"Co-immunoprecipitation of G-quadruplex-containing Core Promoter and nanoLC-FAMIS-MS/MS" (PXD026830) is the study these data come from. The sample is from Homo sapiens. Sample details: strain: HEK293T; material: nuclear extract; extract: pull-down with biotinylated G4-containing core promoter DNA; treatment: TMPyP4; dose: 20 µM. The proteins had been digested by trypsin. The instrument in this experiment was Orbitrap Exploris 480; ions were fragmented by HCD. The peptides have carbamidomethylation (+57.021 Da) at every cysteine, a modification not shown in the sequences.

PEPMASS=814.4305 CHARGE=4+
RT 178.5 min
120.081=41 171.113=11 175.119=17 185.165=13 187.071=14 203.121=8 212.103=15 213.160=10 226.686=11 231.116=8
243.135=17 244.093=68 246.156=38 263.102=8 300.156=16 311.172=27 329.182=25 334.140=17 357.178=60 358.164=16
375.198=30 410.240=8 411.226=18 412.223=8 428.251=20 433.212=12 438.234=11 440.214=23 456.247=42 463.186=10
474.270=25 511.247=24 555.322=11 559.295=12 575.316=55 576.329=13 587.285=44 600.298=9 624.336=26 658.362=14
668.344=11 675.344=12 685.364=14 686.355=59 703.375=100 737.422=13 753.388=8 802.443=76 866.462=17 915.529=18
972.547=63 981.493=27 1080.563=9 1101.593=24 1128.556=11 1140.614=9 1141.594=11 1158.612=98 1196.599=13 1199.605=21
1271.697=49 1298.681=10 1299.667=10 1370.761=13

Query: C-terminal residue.
R, that is, arginine.

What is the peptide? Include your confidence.
1. GGELVMVPNVEAILEDFAVLGEGLVQTVEAR [very high, 99%]

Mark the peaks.
703.38 [y6], 1158.61 [y11], 802.44 [y7], 244.09 [b3], 972.55 [y9], 357.18 [b4], 686.36 [b7], 575.32 [y5], 1271.70 [y12], 587.29 [b6], 456.25 [b5], 120.08 [F immonium], 246.16 [y2], 375.20 [y3], 311.17 [internal-VPN], 624.34 [internal-PNVEAI], 474.27 [y4], 329.18 [a4], 1101.59 [y10], 440.21 [internal-PNVE], 428.25 [a5], 915.53 [y8], 334.14 [internal-DFA], 175.12 [y1], 243.14 [internal-EL], 300.16 [internal-GEL], 358.16 [internal-LED], 212.10 [internal-PN], 187.07 [internal-GE], 658.36 [a7], 685.36 [y6-H2O], 1196.60 [b12], 185.17 [internal-LV-CO], 1370.76 [y13], 559.30 [a6], 433.21 [internal-DFAV], 1141.59 [y11-NH3], 171.11 [internal-AV], 438.23 [b5-H2O], 668.34 [b7-H2O], 463.19 [internal-EDFA], 213.16 [internal-LV], 410.24 [internal-VPNV], 263.10 [internal-DF], 203.12 [internal-VM-CO], 231.12 [internal-VM]